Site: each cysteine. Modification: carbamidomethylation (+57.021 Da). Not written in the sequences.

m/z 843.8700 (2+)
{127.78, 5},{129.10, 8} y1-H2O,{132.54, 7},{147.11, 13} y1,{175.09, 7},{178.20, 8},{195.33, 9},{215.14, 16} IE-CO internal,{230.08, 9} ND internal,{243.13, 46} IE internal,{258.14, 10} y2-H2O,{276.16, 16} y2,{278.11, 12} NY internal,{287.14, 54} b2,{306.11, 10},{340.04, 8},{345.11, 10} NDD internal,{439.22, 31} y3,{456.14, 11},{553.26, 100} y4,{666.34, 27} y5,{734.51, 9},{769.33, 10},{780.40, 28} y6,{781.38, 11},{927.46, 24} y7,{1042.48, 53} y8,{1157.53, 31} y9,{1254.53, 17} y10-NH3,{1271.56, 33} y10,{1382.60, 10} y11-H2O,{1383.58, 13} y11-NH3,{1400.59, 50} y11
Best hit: [Acetyl]-MIENDDFNINYEK
ID confidence: 99%
PTMs: acetylation on the N-terminus; Elemental formula: C73H107N17O27S; Calculated monoisotopic mass: 1685.7243 Da; Precursor mass error: +0.7 ppm; Explained intensity: 86%; Bond coverage: 11 of 12; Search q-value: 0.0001; Source protein: Alpha N-terminal protein methyltransferase 1 (LOC113501555, A0A7E5WD14); Position in protein: 1-13; Observed mass: 1685.725 Da

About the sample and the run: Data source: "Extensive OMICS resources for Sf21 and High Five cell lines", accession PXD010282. Species listed for the study: Spodoptera frugiperda and Trichoplusia ni. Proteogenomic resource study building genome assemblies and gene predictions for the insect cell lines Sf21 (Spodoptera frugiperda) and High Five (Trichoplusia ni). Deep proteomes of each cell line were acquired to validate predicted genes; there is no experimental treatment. Recorded for this sample: strain: High Five; material: cells; extract: tryptic peptides, high pH reversed-phase prefractionated; method: MaxQuant Andromeda peak list, HCD FTMS. The digestion used trypsin. Processing: isotope clusters collapsed and converted to charge 1; other peaks left as measured.